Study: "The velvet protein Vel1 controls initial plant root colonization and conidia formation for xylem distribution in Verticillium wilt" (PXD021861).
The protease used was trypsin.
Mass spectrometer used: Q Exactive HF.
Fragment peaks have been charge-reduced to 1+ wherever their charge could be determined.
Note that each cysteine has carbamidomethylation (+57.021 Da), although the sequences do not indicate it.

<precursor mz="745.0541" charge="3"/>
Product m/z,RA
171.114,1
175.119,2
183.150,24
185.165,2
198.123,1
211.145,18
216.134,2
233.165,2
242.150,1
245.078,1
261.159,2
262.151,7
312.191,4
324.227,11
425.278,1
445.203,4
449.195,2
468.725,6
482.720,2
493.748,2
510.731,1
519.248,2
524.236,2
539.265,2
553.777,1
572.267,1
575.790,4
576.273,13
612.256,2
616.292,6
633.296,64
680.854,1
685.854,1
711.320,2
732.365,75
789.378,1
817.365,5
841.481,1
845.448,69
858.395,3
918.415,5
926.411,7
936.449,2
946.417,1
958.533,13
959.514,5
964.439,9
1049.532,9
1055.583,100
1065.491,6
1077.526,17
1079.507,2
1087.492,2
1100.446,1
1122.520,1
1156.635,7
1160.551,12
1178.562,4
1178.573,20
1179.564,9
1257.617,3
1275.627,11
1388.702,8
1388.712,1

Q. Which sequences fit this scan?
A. {"GGSKDKDEFLTPIIVGGQESR": 0.99}

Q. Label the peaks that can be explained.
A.
175.12 → y_1
183.15 → internal-PI-CO
198.12 → internal-SK-H2O
211.15 → internal-PI
216.13 → internal-SK
233.17 → internal-FL-CO
245.08 → internal-DE
261.16 → internal-FL
262.15 → y_2
312.19 → internal-LTP
324.23 → internal-PII
425.28 → internal-LTPI
445.20 → b_5
482.72 → b_9++
519.25 → y_4
539.27 → b_10++
576.27 → y_5
633.30 → y_6
685.85 → b_13-H2O++
732.37 → y_7
789.38 → a_8
817.37 → b_8
845.45 → y_8
936.45 → a_9
946.42 → b_9-H2O
958.53 → y_9
964.44 → b_9
1049.53 → a_10
1055.58 → y_10
1077.53 → b_10
1156.64 → y_11
1160.55 → b_11-H2O
1178.57 → b_11
1257.62 → b_12-H2O
1275.63 → b_12
1388.70 → b_13

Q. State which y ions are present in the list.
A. y1, y2, y4, y5, y6, y7, y8, y9, y10 and y11.

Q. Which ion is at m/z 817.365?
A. Ion b_8 is the peak at m/z 817.365: the first 8 residues (GGSKDKDE), charge 1+.

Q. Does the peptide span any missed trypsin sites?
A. Number missed: 2, directly after K4 and K6.

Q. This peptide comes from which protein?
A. 2,3-bisphosphoglycerate-independent phosphoglycerate mutase (BJF96_g4189, A0A2J8C680), residues 234 to 254.